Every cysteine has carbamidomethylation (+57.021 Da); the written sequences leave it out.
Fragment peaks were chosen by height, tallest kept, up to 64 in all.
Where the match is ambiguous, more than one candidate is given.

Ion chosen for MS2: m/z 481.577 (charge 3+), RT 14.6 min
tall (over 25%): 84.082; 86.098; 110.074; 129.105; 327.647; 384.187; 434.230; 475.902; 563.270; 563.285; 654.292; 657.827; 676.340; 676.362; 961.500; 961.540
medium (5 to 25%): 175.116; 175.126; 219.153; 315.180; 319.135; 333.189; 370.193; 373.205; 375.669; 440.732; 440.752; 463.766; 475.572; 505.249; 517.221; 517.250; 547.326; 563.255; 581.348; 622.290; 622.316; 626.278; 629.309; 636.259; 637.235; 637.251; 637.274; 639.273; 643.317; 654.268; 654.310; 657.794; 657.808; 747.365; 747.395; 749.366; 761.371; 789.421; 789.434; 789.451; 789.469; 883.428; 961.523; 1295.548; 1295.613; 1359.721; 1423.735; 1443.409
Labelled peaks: 175.116 = y(1)+, 333.189 = y(3)+, 434.230 = y(4)+, 563.285 = y(5)+, 676.362 = y(6)+, 789.451 = y(7)+, 622.290 = y(11)++, 657.827 = y(12)++, 517.221 = b(5)+, 654.292 = b(6)+, 327.647 = b(6)++, 384.187 = b(7)++, 440.732 = b(8)++, 505.249 = b(9)++, 315.180 = y(3)-H2O+, 637.251 = b(6)-NH3+, 319.135 = b(6)-NH3++, 749.366 = b(7)-H2O+, 375.669 = b(7)-NH3++, 475.572 = precursor-H2O+++, 475.902 = precursor-NH3+++, 84.082 = imm K-NH3, 86.098 = imm L/I, 110.074 = imm H
Rank 1: KADSDHLLETTGR (prob. 99%)
Modifications: none
Matched intensity: 46%
Bonds covered: 9 of 12
Protein match: Ketol-acid reductoisomerase (NADP(+)) (ilvC, A0A423UYU1)
Precursor neutral mass: 1441.709 Da

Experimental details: Biological source: Streptomyces globisporus. Proteolysis was carried out with trypsin. Measured on TripleTOF 5600.